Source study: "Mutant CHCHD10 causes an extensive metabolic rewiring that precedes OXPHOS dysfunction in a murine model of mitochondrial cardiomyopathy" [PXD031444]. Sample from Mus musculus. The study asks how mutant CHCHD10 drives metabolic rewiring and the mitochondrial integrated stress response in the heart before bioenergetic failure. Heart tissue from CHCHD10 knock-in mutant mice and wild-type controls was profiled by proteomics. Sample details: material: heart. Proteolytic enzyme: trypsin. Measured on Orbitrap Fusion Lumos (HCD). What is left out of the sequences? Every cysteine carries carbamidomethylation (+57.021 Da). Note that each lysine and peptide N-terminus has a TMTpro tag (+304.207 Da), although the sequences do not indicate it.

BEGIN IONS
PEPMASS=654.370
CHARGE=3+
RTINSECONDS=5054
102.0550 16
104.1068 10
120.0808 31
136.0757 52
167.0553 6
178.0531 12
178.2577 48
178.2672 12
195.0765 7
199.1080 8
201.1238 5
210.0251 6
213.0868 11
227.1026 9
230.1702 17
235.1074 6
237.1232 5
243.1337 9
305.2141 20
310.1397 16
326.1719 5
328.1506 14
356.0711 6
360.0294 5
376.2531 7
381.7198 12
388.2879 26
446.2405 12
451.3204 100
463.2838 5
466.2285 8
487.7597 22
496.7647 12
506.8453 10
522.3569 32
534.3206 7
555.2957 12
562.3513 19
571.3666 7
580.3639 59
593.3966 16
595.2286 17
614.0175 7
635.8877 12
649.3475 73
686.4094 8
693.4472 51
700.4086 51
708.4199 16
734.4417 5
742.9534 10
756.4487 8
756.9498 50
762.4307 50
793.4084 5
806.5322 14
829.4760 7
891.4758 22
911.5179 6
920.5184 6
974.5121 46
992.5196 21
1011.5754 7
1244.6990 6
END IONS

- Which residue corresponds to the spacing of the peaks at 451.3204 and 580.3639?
  Peak-to-peak difference 129.0435; matches glutamate (E), residue mass 129.0426.

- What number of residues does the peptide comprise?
  The peptide has 12 residues.

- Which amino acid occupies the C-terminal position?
  K, that is, lysine.

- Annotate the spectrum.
  451.3204 [y1 +K]; 580.3639 [y2 +E]; 693.4472 [y3 +L]; 806.5322 [y4 +L]; 376.2531 [b1 +A]; 463.2838 [b2 +S]; 534.3206 [b3 +A]; 649.3475 [b4 +D]; 762.4307 [b5 +I]; 891.4758 [b6 +E]; 992.5196 [b7 +T]; 562.3513 [y2-18]; 974.5121 [b7-18]; 734.4417 [a5]; 243.1337 [int. IE]; 102.0550 [immonium E]; 136.0757 [immonium Y]; 305.2141 [whole tag]

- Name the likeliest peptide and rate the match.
  #1 ASADIETYLLEK 0.90

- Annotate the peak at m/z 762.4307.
  The identity of the m/z 762.4307 peak is b5: the first 5 residues (ASADI), charge 1+.

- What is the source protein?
  Myosin-2 (Myh2, G3UW82), residues 262 to 273 (other genes whose proteins hold it: 7).